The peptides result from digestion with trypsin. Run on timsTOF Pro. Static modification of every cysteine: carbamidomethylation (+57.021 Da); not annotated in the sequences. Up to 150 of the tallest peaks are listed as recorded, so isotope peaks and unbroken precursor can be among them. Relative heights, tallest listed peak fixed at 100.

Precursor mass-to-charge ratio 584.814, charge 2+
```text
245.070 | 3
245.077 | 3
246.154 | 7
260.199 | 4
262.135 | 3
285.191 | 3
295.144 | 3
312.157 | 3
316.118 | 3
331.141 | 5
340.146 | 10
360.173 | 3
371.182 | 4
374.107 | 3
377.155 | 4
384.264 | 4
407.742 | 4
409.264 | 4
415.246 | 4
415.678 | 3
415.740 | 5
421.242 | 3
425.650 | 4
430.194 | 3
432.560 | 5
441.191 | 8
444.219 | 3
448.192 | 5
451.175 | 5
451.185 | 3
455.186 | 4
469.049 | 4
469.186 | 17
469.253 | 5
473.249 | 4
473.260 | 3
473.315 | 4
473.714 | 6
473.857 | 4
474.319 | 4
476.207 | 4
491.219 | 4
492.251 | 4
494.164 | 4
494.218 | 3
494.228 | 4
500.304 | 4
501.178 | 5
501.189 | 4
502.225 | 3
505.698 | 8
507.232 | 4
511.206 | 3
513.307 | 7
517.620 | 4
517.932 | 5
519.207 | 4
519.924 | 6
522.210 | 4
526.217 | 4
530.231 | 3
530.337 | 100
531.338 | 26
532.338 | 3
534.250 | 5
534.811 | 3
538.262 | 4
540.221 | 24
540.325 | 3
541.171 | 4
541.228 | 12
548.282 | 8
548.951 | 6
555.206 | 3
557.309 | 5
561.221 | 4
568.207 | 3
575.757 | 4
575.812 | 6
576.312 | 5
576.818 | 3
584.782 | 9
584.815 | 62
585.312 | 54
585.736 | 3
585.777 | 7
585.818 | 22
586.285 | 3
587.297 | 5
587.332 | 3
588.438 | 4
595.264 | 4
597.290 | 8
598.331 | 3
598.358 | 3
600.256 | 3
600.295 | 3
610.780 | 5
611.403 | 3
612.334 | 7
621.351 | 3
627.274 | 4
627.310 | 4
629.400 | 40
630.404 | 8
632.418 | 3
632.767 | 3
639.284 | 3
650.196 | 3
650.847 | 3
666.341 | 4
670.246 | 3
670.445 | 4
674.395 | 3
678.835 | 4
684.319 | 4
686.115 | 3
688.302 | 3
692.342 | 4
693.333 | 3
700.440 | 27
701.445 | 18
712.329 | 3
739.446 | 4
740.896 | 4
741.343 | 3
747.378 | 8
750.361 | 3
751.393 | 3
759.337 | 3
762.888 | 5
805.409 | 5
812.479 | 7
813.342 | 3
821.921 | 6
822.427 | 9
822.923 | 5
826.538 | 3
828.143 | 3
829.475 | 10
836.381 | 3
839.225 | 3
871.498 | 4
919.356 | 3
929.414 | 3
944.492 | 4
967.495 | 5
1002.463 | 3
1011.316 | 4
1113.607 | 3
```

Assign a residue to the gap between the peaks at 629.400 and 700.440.
The gap amounts to 71.040; the matching residue is alanine (A) at residue mass 71.037.

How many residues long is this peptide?
Its length is 11 residues.

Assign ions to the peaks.
246.154 is y2, 285.191 is VGK internal, 312.157 is a3, 340.146 is b3, 415.246 is y8²⁺, 441.191 is a4, 451.175 is b4-H2O, 469.186 is b4, 473.315 is y4, 513.307 is y5-NH3, 522.210 is b5-H2O, 530.337 is y5, 531.338 is y5+i, 532.338 is y5+2i, 540.221 is b5, 541.228 is b5+i, 575.812 is prec-H2O²⁺, 576.312 is prec-H2O²⁺+i, 576.818 is prec-H2O²⁺+2i, 584.815 is prec²⁺, 585.312 is prec²⁺+i, 585.818 is prec²⁺+2i, 629.400 is y6, 630.404 is y6+i, 639.284 is b6, 700.440 is y7, 701.445 is y7+i, 829.475 is y8, 944.492 is y9

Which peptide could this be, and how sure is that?
[-17.0265]-QLDEAVGKVAR [secure]

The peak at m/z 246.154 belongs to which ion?
m/z 246.154 is identified as y2, representing the last 2 residues (AR), charge 1+.

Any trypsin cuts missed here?
Missed cleavage count: 1; located after K8.

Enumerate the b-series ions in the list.
b3, b4, b5 and b6.